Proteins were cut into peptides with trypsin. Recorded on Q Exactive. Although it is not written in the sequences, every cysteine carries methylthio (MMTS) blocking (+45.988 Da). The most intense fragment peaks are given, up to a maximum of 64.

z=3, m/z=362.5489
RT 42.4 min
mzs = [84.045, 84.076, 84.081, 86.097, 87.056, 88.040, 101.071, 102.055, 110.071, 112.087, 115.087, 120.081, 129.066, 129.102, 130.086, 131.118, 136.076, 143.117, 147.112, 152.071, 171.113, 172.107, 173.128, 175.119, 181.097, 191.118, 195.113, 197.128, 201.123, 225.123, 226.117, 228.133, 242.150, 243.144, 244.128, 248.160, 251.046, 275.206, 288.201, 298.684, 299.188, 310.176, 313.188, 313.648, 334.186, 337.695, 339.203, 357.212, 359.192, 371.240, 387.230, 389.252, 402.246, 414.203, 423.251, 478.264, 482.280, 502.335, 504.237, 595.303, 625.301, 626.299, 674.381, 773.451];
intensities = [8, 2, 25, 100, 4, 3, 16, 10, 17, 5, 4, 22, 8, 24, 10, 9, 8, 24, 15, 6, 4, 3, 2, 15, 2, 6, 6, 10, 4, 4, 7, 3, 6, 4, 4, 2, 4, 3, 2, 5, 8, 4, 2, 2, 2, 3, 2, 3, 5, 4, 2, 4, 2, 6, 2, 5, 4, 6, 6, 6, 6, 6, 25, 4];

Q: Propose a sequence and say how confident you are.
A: LQAVGDLNKK
How sure: 99%

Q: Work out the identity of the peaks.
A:
84.045,imm Q-NH3
84.081,imm K-NH3
86.097,imm L/I
87.056,imm N
88.040,imm D
101.071,imm Q
129.102,y1-H2O
130.086,y1-NH3
147.112,y1
225.123,b2-NH3
228.133,int(AVG)
242.150,b2
275.206,y2
313.188,b3
337.695,y6++
371.240,y3-H2O
387.230,y7++
389.252,y3
478.264,y9-NH3++
502.335,y4
674.381,y6
773.451,y7

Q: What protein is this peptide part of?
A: Pyruvate carboxylase 1 (PYC1, P11154), residues 1052 to 1061; the same sequence is also encoded elsewhere (other genes: 1).

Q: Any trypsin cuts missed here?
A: 1: after K9.